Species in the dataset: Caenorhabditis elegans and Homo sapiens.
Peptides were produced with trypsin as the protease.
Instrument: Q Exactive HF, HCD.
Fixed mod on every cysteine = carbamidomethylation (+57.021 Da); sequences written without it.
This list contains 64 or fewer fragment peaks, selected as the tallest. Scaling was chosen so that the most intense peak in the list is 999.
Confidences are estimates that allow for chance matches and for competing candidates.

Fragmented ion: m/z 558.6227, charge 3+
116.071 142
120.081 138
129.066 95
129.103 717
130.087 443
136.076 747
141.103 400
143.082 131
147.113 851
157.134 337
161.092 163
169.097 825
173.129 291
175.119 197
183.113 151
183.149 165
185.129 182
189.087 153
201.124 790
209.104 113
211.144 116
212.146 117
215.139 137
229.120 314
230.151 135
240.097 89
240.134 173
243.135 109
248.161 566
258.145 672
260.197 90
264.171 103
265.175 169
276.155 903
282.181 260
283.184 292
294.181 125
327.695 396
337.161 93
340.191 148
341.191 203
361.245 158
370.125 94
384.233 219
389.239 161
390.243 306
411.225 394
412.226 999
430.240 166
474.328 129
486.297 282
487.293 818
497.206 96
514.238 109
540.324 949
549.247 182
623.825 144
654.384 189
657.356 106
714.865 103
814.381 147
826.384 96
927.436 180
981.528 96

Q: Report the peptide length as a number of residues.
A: It contains 14 residues.

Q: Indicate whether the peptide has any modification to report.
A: No, none.

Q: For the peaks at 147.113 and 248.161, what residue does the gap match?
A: The distance between the peaks is 101.048, which fits the residue mass of threonine (T), 101.048.

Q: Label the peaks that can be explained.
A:
| m/z | ion |
|---|---|
| 147.11 | y_1 |
| 248.16 | y_2 |
| 361.25 | y_3 |
| 474.33 | y_4 |
| 981.53 | y_8 |
| 623.83 | y_10(2+) |
| 229.12 | b_2 |
| 129.10 | y_1-H2O |
| 130.09 | y_1-NH3 |
| 230.15 | y_2-H2O |
| 116.07 | y_2-NH3(2+) |
| 714.87 | y_12-NH3(2+) |
| 201.12 | a_2 |
| 337.16 | int. QAH |
| 136.08 | Imm-Y |

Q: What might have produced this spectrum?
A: VEQAHQNTYELITK
Reliability: almost certain, 99%

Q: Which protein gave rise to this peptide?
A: CCHC-type domain-containing protein (CELE_F15D4.5, Q93513, Caenorhabditis elegans), residues 223 to 236.

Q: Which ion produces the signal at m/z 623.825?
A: The annotation at m/z 623.825 is y_10(2+), which stands for the last 10 residues (HQNTYELITK), charge 2+.

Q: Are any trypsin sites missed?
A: No, none.